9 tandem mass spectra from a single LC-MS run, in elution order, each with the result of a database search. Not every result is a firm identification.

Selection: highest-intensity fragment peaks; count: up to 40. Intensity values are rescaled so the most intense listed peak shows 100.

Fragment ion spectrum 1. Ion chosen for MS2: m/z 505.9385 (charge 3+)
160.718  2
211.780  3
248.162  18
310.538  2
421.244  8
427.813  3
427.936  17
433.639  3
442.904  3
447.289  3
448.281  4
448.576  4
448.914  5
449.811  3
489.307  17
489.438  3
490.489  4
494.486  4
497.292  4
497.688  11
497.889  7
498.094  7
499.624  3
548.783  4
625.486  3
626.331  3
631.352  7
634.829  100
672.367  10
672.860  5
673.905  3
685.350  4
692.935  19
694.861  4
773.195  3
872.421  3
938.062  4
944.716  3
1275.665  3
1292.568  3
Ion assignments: 248.162 = y_2, 489.307 = y_4, 672.367 = y_12++, 634.829 = b_12++, 685.350 = b_13++
Matches: {"GDGKEPQTITQLTK": "60%"}

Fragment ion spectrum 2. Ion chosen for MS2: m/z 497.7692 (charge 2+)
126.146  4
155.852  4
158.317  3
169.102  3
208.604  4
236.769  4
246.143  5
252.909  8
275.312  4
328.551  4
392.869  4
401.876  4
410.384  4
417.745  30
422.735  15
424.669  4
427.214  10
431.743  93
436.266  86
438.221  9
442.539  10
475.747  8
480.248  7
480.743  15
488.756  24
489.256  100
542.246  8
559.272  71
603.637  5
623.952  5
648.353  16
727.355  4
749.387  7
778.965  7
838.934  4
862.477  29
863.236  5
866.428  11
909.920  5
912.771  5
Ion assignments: 246.143 = y_2, 559.272 = y_5, 866.428 = y_8, 436.266 = b_4, 648.353 = b_6, 749.387 = b_7, 862.477 = b_8, 431.743 = b_8++, 542.246 = y_5-NH3, 422.735 = b_8-H2O++, 488.756 = p-H2O++, 489.256 = p-NH3++
Matches: {"KLGHPDTLN": "95%"}
Bond coverage: 5 of 8
Stretches of unproven order: L2-H4, P5-D6

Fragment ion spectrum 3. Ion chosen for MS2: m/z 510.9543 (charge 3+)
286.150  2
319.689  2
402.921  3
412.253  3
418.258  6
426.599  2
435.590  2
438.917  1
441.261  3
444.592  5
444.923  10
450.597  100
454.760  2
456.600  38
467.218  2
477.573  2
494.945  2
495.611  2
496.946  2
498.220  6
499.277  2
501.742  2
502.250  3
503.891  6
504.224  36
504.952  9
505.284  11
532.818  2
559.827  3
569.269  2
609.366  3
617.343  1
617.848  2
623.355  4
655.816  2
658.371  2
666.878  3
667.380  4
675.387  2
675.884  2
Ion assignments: 623.355 = y_10++, 286.150 = b_2, 319.689 = b_5++, 454.760 = b_7++, 675.387 = b_11++, 559.827 = b_9-NH3++, 609.366 = b_10-NH3++, 666.878 = b_11-NH3++, 504.952 = p-H2O+++, 505.284 = p-H2O+++ isotope, 667.380 = b_11-NH3++ isotope, 675.884 = b_11++ isotope
Matches: {"(ac)-SRPVRNRKVVDY": "90%"}
Bond coverage: 4 of 11
Stretches of unproven order: S1-R2, P3-R5, N6-R7, K8-D11

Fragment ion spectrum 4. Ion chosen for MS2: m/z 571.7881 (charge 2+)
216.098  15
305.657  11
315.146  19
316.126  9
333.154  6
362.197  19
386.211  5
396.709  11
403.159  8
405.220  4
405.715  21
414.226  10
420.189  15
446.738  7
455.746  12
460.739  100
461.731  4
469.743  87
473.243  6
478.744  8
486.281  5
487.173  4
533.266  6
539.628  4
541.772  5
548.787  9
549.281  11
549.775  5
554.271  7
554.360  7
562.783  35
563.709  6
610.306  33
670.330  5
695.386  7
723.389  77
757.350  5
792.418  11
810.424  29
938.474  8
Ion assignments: 333.154 = y_2, 420.189 = y_3, 533.266 = y_4, 670.330 = y_5, 757.350 = y_6, 386.211 = b_3, 473.243 = b_4, 610.306 = b_5, 305.657 = b_5++, 723.389 = b_6, 362.197 = b_6++, 810.424 = b_7, 405.715 = b_7++, 938.474 = b_8, 469.743 = b_8++, 315.146 = y_2-H2O, 316.126 = y_2-NH3, 403.159 = y_3-NH3, 792.418 = b_7-H2O, 396.709 = b_7-H2O++, 460.739 = b_8-H2O++, 562.783 = p-H2O++, 216.098 = int(QS)
Matches: {"RTQSHISQW": "99%"}
Bond coverage: 6 of 8
Stretches of unproven order: R1-Q3

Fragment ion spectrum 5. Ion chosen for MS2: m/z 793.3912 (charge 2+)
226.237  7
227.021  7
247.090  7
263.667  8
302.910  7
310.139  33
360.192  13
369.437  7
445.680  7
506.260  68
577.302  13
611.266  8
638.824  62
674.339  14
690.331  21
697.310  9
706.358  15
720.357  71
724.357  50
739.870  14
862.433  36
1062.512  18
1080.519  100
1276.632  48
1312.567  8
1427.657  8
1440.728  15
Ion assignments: 310.139 = y_2, 506.260 = y_4, 577.302 = y_5, 862.433 = y_8, 611.266 = b_5, 724.357 = b_6, 1080.519 = b_10, 1276.632 = b_12, 638.824 = b_12++, 720.357 = b_13++, 1062.512 = b_10-H2O, 360.192 = int(PVY)
Matches: {"(pyro)-QQPHHIPTSAPVYQ": "90%"}
Bond coverage: 6 of 13
Stretches of unproven order: Q1-H5, P7-S9, P11-V12

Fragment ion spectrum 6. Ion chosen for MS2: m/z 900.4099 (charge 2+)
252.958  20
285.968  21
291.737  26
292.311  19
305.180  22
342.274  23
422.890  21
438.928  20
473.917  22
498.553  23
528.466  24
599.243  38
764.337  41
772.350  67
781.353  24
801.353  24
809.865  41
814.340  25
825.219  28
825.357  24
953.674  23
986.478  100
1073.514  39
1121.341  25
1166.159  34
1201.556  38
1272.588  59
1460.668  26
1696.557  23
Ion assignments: 599.243 = y_6, 814.340 = y_8, 986.478 = b_10, 1073.514 = b_11, 1201.556 = b_12, 1272.588 = b_13, 1460.668 = b_15, 781.353 = b_16++, 809.865 = b_17++, 772.350 = b_16-H2O++, 801.353 = b_17-NH3++
Matches: {"GLQMGTNRGASQAGMTGY": "90%"}
Bond coverage: 7 of 17
Stretches of unproven order: G1-A10, G14-M15

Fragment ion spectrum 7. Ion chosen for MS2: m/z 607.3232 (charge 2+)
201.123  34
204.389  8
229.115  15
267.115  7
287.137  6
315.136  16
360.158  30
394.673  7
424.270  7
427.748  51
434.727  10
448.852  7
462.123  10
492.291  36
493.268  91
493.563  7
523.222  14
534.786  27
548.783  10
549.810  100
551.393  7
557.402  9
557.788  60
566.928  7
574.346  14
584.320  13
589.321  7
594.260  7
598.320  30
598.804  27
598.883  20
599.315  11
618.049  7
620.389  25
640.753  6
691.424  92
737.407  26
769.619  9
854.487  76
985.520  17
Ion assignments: 492.291 = y_4, 620.389 = y_5, 691.424 = y_6, 854.487 = y_7, 427.748 = y_7++, 985.520 = y_8, 493.268 = y_8++, 549.810 = y_9++, 229.115 = b_2, 360.158 = b_3, 523.222 = b_4, 594.260 = b_5, 548.783 = b_9++, 201.123 = a_2, 598.320 = p-H2O++, 598.804 = p-NH3++
Matches: {"DLMYAKRAFV": "99%"}
Bond coverage: 7 of 9
Stretches of unproven order: R7-F9

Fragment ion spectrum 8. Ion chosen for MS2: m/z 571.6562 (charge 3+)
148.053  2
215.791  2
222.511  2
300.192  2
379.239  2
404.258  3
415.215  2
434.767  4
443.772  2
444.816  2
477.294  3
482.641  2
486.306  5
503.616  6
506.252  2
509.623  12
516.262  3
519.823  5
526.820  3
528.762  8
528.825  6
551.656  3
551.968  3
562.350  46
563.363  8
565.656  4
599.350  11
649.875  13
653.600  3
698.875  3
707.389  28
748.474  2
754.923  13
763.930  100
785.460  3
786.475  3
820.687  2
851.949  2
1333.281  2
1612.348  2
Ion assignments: 599.350 = y_11++, 649.875 = y_12++, 707.389 = y_13++, 763.930 = y_14++, 509.623 = y_14+++, 300.192 = b_3, 415.215 = b_4, 516.262 = b_5, 698.875 = y_13-NH3++, 754.923 = y_14-H2O++, 565.656 = p-H2O+++
Matches: {"SVIDTPGILSGEKQRI": "90%"}
Bond coverage: 4 of 15
Stretches of unproven order: S1-V2, P6-I16

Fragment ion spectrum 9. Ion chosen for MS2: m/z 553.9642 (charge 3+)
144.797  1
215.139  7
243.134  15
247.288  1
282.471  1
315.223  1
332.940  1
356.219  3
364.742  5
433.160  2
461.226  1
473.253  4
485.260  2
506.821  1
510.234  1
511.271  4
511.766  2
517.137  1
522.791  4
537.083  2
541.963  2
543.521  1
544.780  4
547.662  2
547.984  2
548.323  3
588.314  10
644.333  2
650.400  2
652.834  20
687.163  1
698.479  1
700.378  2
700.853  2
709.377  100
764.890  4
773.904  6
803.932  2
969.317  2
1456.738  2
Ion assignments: 364.742 = y_6++, 522.791 = y_9++, 588.314 = y_10++, 652.834 = y_11++, 709.377 = y_12++, 473.253 = y_12+++, 773.904 = y_13++, 243.134 = b_2, 356.219 = b_3, 485.260 = b_4, 764.890 = y_13-H2O++, 215.139 = a_2
Matches: {"LELEMNSDLKAQLR": "90%"}
Bond coverage: 6 of 13
Stretches of unproven order: N6-D8, L9-R14

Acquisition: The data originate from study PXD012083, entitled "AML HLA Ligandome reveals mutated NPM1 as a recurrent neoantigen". organism=Homo sapiens. Experimental condition: material: peripheral blood mononuclear cells; clinical group: acute myeloid leukemia; extract: HLA-bound peptides (immunoprecipitation). These are peptides measured without any protease digest. Ion dissociation was performed by CID.